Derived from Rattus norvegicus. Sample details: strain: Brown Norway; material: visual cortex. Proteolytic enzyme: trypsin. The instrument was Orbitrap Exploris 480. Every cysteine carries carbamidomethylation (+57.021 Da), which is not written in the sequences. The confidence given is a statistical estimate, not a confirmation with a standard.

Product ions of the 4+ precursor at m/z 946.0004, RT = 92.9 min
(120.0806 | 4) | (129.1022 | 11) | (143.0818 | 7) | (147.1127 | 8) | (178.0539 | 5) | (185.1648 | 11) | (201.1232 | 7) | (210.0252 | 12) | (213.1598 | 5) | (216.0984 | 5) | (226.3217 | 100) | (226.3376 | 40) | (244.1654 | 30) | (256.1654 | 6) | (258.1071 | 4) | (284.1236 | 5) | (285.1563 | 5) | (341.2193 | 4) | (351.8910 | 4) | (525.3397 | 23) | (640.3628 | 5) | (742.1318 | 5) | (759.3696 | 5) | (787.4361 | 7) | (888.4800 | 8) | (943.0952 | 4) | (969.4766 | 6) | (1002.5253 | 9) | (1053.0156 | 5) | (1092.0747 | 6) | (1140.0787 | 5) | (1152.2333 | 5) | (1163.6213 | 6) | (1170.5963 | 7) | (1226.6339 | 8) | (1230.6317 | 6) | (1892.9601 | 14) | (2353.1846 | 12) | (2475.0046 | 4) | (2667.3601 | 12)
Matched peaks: 244.1654 y2, 525.3397 y5, 2353.1846 b23, 129.1022 y1-H2O, 185.1648 a2, 1002.5253 y9, 1226.6339 b24^2, 888.4800 y8, 147.1127 y1, 787.4361 y7, 256.1654 int. GVV, 1163.6213 b10, 1230.6317 y11, 284.1236 int. DPA, 1140.0787 b22-NH3^2, 285.1563 int. GIGG, 213.1598 b2, 640.3628 y6, 120.0806 imm. F, 341.2193 b3
Call: LVQFQAPHLEEPHVGLESGIGGGVVDLNTFDPALPK, probability 90%
Modifications: none
Chemical formula: C172H266N44O52
Precursor error: +5.3 ppm
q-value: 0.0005
From protein: Oxaloacetate tautomerase Fahd2a, mitochondrial (Fahd2a, B2RYW9)
Neutral mass: 3779.972 Da
Order taken from the database: L1-V2, F4-E10, E11-G23, D26-L27, P32-L34